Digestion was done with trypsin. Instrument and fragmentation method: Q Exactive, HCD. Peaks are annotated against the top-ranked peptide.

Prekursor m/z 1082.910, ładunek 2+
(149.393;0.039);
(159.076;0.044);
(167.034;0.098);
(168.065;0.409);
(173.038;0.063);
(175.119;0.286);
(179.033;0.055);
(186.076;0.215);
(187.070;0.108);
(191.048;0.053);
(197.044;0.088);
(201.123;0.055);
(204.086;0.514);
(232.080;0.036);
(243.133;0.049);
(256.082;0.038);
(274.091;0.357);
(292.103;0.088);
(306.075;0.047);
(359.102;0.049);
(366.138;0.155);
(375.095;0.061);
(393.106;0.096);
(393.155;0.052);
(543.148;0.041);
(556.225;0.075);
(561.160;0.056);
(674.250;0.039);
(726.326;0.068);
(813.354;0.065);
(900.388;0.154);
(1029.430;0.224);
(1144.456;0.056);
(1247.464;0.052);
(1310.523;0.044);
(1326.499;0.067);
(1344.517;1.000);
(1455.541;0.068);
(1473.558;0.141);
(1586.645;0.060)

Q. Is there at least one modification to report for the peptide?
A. No modifications to list.

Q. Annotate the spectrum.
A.
159.076	a2+
173.038	int. SC-H2O
175.119	y1+
187.070	b2+
191.048	int. SC
243.133	int. LE
306.075	int. CSD
359.102	b4-H2O+
393.106	int. SCSD
393.155	y3+
561.160	b6-H2O+
674.250	b7-H2O+
726.326	y6+
813.354	y7+
900.388	y8+
1029.430	y9+
1144.456	y10+
1247.464	y11+
1326.499	y12-H2O+
1344.517	y12+
1455.541	y13-H2O+
1473.558	y13+
1586.645	y14+

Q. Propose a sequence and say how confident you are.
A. GESCSDLEPCDESSGLYCDR (prob. 99%)

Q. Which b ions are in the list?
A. b2.